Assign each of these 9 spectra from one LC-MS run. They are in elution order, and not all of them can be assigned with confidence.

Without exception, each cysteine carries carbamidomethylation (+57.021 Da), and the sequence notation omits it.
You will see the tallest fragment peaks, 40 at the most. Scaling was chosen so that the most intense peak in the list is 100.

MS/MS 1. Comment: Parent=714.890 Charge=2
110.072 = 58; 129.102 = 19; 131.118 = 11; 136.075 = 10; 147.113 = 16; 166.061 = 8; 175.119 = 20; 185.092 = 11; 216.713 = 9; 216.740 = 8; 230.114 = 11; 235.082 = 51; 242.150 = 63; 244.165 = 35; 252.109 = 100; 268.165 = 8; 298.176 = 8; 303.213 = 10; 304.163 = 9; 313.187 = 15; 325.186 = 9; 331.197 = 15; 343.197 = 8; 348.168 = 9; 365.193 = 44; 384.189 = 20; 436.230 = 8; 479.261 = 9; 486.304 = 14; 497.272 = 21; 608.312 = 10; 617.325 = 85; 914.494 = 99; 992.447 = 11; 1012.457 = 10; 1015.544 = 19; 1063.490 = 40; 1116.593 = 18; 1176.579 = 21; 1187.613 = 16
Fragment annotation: 147.113 y1 | 617.325 y6 | 914.494 y9 | 1015.544 y10 | 1116.593 y11 | 242.150 b3 | 313.187 b4 | 129.102 y1-H2O | 497.272 b6-H2O | 298.176 internal PTV | 384.189 internal PTNA
Best match: GAIATTPTVPTNASK, probability 0.90
Formula: C61H105N17O22
Probable co-eluting peptide: NHIACVCELSPK, 2+, precursor 714.34. Ions: 244.165 y2 | 252.109 b2 | 331.197 y3 | 365.193 b3 | 436.230 b4 | 992.447 y8 | 1063.490 y9 | 1176.579 y10

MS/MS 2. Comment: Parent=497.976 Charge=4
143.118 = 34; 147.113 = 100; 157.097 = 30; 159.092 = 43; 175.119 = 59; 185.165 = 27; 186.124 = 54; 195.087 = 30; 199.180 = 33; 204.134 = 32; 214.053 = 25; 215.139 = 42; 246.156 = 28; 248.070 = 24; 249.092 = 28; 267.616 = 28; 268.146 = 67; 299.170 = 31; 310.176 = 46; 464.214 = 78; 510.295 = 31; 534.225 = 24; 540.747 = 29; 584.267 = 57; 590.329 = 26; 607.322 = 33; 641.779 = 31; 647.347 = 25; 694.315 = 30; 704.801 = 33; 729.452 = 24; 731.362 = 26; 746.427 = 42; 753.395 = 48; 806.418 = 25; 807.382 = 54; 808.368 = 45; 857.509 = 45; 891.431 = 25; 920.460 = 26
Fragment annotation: 147.113 y1 | 310.176 y2 | 510.295 y4 | 647.347 y5 | 807.382 y6 | 920.460 y7 | 540.747 y8++ | 584.267 y9++ | 641.779 y10++ | 186.124 b2 | 464.214 b4 | 704.801 y12-H2O++
Best match: GKYDVGSDSCICHSLYK, probability 0.99
Formula: C84H129N23O29S2

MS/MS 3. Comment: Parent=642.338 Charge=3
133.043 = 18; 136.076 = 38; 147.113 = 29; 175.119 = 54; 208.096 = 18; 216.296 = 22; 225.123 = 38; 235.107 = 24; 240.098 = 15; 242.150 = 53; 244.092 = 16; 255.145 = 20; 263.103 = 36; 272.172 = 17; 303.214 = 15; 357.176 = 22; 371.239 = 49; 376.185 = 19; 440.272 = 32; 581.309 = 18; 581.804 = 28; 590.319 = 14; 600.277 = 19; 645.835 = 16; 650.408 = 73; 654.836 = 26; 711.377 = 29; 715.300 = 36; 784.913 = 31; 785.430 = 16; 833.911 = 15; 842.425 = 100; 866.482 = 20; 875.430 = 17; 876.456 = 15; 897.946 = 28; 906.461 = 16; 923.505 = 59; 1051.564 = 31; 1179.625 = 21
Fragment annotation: 175.119 y1 | 303.214 y2 | 440.272 y3 | 650.408 y5 | 866.482 y7 | 923.505 y8 | 1051.564 y9 | 1179.625 y10 | 590.319 y10++ | 654.836 y11++ | 711.377 y12++ | 784.913 y13++ | 842.425 y14++ | 906.461 y15++ | 242.150 b2 | 357.176 b3 | 581.309 y10-H2O++ | 581.804 y10-NH3++ | 645.835 y11-H2O++ | 833.911 y14-NH3++ | 897.946 y15-NH3++ | 225.123 b2-NH3 | 235.107 internal DF-CO | 244.092 internal QD | 263.103 internal DF | 376.185 internal DFL
Best match: LQDFLEQQGSEPIHKR, probability 0.90
Formula: C84H133N25O27
Protein match: UVR domain-containing protein (QR46_4358, A0A132NNK1)

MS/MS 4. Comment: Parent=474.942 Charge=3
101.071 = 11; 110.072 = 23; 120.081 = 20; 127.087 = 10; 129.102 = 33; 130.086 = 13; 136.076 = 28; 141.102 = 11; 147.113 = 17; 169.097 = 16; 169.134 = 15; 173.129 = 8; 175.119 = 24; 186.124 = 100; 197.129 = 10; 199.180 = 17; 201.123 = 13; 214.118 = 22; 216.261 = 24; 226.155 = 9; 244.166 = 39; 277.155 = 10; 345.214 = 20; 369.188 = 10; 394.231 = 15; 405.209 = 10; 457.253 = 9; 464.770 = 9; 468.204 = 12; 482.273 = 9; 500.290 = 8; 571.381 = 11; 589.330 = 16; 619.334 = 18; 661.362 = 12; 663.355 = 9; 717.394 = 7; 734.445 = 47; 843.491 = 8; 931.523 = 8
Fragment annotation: 175.119 y1 | 405.209 y3 | 589.330 y5 | 717.394 y6 | 931.523 y8 | 199.180 a2 | 101.071 imm. Q | 110.072 imm. H
Best match: LLQHTLQLATER, probability 0.90
Formula: C62H107N19O19
Protein match: Beta adaptin (QR46_1580, A0A132NWF1)

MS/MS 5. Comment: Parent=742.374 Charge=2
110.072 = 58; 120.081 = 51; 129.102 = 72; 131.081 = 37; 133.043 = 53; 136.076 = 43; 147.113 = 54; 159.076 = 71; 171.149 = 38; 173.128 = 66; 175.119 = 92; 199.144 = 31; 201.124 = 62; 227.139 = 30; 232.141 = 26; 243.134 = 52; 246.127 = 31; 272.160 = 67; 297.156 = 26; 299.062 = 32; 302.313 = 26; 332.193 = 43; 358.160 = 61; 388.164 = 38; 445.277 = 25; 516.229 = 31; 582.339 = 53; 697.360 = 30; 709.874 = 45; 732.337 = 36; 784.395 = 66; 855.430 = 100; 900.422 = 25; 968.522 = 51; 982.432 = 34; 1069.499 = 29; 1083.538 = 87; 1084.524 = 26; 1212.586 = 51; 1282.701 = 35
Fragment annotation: 147.113 y1 | 332.193 y3 | 445.277 y4 | 582.339 y5 | 697.360 y6 | 784.395 y7 | 855.430 y8 | 968.522 y9 | 1083.538 y10 | 1212.586 y11 | 159.076 b2 | 272.160 b3 | 516.229 b5 | 129.102 y1-H2O | 131.081 a2 | 243.134 internal LE | 358.160 internal LED | 110.072 imm. H
Best match: SALEDLASDHIGQK, probability 0.99
Formula: C62H102N18O24

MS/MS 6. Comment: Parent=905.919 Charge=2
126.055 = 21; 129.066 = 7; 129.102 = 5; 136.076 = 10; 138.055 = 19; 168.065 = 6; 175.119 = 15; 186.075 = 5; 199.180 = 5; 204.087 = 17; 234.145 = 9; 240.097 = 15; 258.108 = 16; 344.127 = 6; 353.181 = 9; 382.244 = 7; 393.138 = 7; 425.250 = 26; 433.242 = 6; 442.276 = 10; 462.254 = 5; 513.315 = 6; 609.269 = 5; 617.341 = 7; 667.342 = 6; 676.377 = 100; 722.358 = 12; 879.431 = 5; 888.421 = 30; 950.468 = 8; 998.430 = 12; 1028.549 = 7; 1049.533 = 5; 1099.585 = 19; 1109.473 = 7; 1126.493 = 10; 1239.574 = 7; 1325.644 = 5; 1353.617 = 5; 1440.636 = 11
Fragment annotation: 234.145 y2 | 462.254 y4 | 998.430 y8 | 1126.493 y9 | 1239.574 y10 | 1353.617 y11 | 258.108 b2 | 129.102 y1-H2O | 1109.473 y9-NH3 | 240.097 b2-H2O | 353.181 b3-H2O | 667.342 b6-H2O | 136.076 imm. Y
Best match: EQLSNLQDEYEDLSK, probability 0.99
Formula: C76H119N19O32
Protein match: Coiled-coil protein/Viral A-type inclusion protein repeat protein (QR46_4310, A0A132NNV1)

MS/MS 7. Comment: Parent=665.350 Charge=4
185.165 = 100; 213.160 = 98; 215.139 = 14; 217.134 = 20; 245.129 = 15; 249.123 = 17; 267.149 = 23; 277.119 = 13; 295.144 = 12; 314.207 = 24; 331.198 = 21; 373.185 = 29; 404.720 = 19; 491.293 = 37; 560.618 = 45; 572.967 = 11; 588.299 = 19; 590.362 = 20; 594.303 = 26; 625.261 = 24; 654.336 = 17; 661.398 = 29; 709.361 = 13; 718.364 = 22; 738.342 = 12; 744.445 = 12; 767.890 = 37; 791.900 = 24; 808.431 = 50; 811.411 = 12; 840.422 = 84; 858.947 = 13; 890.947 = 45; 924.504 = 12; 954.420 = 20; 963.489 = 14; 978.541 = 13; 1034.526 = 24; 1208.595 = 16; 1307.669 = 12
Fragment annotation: 331.198 y3 | 767.890 y14++ | 213.160 b2 | 811.411 b8 | 924.504 b9 | 858.947 y16-H2O++ | 185.165 a2
Best match: LVGPNCLGIVTPNLNCTFASAKPSK, probability 0.60
Probable co-eluting peptide: VLTPFQVDDAVM[Oxidation]AVTSKR, 3+, precursor 665.02. Ions: 314.207 b3 | 491.293 y4 | 590.362 y5 | 661.398 y6 | 808.431 y7 | 978.541 y9 | 1208.595 y11 | 1307.669 y12

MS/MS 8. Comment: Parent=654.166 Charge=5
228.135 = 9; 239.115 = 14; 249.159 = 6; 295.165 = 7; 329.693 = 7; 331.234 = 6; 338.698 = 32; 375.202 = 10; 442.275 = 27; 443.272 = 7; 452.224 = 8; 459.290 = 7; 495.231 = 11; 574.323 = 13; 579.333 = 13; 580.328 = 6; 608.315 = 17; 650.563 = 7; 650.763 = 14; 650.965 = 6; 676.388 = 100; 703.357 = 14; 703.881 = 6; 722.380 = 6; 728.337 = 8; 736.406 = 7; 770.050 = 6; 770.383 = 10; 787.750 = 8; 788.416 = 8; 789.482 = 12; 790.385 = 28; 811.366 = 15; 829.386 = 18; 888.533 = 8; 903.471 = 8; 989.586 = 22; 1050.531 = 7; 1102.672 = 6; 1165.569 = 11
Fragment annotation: 442.275 y4 | 579.333 y5 | 676.388 y6 | 338.698 y6++ | 789.482 y7 | 888.533 y8 | 989.586 y9 | 1102.672 y10 | 239.115 b2 | 495.231 b4 | 608.315 b5 | 736.406 b6 | 722.380 b19+++ | 650.563 precursor-H2O^5 | 650.763 precursor-NH3^5 | 228.135 internal LN | 375.202 internal LNF | 650.965 precursor-NH3^5 isotope
Best match: HTQQIKPLSQADSDKILNFITVIPHGPIR, probability 0.90
Formula: C147H240N42O42
Probable co-eluting peptide: VSHQFETIQVFKDDADIKDFLSEDQLAK, 5+, precursor 654.13. Ions: 331.234 y3 | 452.224 b4 | 459.290 y4 | 703.357 y6 | 728.337 b6 | 829.386 b7 | 903.471 y8 | 1165.569 y10

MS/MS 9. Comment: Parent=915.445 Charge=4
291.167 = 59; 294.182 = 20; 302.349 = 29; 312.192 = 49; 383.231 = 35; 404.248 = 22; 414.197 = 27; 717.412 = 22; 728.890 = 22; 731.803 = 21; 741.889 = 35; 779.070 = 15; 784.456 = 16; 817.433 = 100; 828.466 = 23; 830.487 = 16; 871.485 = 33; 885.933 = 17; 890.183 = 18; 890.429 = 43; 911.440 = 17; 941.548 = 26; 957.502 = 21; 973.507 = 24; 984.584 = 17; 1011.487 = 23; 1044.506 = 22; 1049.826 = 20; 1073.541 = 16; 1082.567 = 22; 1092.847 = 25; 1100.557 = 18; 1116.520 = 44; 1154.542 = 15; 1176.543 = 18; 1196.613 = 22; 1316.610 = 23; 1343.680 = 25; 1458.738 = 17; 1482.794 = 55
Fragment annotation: 291.167 y3 | 404.248 y4 | 717.412 y7 | 830.487 y8 | 1082.567 y10 | 1196.613 y11 | 1343.680 y12 | 728.890 y13++ | 1011.487 y27+++ | 1049.826 y28+++ | 1092.847 y29+++ | 1116.520 y30+++ | 890.183 y32++++ | 312.192 b3 | 383.231 b4 | 731.803 b13++ | 294.182 b3-H2O | 414.197 internal NALD | 890.429 y32++++ isotope
Best match: TPLAEDGSYDFEHVNALDLDLFNDHLEALISGK, probability 0.90
Formula: C163H244N40O56
Protein match: Uridine kinase (QR46_2673, A0A132NTD2)

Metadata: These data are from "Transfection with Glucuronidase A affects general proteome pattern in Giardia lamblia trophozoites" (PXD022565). The sample comes from Giardia duodenalis assemblage B. The sample: strain: WBC6; material: trophozoites; genotype: wild type (untransfected); medium: modified TYI-S-33. Protease: trypsin. Note that the data were acquired on Q Exactive HF with HCD fragmentation.